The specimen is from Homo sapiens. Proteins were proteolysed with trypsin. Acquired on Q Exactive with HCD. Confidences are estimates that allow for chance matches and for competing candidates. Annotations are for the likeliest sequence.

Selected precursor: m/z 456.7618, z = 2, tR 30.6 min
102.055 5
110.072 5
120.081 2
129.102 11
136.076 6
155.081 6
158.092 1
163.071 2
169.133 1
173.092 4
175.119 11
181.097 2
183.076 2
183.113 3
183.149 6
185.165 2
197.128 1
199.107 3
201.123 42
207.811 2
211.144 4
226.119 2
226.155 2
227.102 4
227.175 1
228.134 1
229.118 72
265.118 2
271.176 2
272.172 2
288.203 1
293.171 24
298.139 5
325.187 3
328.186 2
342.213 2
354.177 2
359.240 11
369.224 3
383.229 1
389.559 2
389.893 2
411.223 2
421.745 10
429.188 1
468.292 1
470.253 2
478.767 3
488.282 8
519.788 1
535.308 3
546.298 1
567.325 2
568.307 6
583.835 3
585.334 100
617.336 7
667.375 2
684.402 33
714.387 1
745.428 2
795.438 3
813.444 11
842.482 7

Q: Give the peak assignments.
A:
ion	m/z
y1 +R	175.119
y2 +L	288.203
y3 +A	359.240
y4 +E	488.282
y5 +P	585.334
y5²⁺	293.171
y6 +V	684.402
y7 +E	813.444
b2 +VE	229.118
b3 +V	328.186
y1-NH3	158.092
y2-NH3	271.176
y3-NH3	342.213
y5-H2O	567.325
y5-NH3	568.307
y6-NH3	667.375
y7-H2O	795.438
a2	201.123
int(VP-CO)	169.133
int(VP)	197.128
int(PE-CO)	199.107
int(PE)	227.102
int(PEA)	298.139
int(PEAL)	411.223
immonium E	102.055

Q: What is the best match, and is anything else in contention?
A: VEVPEALR
Confidence: very high